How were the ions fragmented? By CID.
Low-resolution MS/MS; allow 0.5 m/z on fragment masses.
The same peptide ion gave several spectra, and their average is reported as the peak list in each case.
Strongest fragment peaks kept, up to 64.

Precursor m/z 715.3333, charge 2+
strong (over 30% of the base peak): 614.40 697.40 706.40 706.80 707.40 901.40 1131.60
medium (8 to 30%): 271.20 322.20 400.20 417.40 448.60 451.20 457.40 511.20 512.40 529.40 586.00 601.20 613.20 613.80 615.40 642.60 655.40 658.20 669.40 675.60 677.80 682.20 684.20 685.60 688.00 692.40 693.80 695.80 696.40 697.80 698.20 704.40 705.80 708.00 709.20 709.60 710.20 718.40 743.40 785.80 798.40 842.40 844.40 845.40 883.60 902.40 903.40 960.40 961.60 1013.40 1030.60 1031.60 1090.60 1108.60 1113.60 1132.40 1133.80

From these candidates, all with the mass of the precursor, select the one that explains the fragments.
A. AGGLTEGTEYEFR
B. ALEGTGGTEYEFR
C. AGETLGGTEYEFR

The peptide is AGGLTEGTEYEFR (A). Matching the b and y ions to the spectrum gives 12 for A, 9 for B and 9 for C.

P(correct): 0.99
Fragment assignments: {"a4": 271.20, "y2": 322.20, "b5": 400.20, "y3": 451.20, "b6-H2O": 511.20, "b6": 529.40, "y4": 614.40, "y4 iso1": 615.40, "b8-H2O": 669.40, "p-H2O²⁺": 706.40, "y5": 743.40, "b9-H2O": 798.40, "y6": 844.40, "y6 iso1": 845.40, "y7": 901.40, "y7 iso1": 902.40, "y8-NH3": 1013.40, "y8": 1030.60, "y8 iso1": 1031.60, "b11": 1108.60, "y9": 1131.60, "y9 iso1": 1132.40}